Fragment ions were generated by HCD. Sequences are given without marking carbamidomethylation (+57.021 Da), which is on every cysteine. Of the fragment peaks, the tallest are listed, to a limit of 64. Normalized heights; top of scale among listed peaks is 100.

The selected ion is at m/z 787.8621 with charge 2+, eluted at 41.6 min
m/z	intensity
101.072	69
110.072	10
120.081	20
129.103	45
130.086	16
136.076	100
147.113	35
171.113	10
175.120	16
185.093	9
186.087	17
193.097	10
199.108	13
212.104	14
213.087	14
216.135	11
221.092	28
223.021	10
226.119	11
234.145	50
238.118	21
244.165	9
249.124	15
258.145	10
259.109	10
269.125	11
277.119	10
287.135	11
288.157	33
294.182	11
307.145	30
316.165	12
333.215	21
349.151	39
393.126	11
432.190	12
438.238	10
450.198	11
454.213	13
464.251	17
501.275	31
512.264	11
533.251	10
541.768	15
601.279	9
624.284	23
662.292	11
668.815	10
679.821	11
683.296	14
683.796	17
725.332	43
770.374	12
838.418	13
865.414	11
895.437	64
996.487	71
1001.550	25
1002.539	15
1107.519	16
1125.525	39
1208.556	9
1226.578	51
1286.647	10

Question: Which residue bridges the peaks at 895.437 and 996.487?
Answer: The match is threonine (T): gap 101.050, residue mass 101.048.

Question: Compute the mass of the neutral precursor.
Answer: The value is 1573.710 Da, the product of (m/z − 1.00728) and 2.

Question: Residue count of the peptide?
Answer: The peptide has 14 residues.

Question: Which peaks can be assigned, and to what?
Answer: 101.072 = Q immonium, 129.103 = y1-H2O, 130.086 = y1-NH3, 136.076 = Y immonium, 147.113 = y1, 171.113 = internal-GL, 186.087 = internal-GQ, 193.097 = a2, 216.135 = y2-H2O, 221.092 = b2, 234.145 = y2, 269.125 = internal-GQT-H2O, 287.135 = internal-GQT, 333.215 = y3, 349.151 = b3, 393.126 = internal-TCM, 432.190 = b4-H2O, 450.198 = b4, 464.251 = y4, 624.284 = y5, 668.815 = y12-H2O 2+, 725.332 = y6, 838.418 = y7, 895.437 = y8, 996.487 = y9, 1107.519 = y10-H2O, 1125.525 = y10, 1208.556 = y11-H2O, 1226.578 = y11

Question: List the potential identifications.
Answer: YGQTETGLTCMVSK
Confidence: firm

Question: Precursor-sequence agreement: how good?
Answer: The theoretical value, m/z 787.8631, yields a relative error of -1.3 ppm.

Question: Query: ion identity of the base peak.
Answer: That's Y immonium at m/z 136.076, in other words the immonium ion of tyrosine.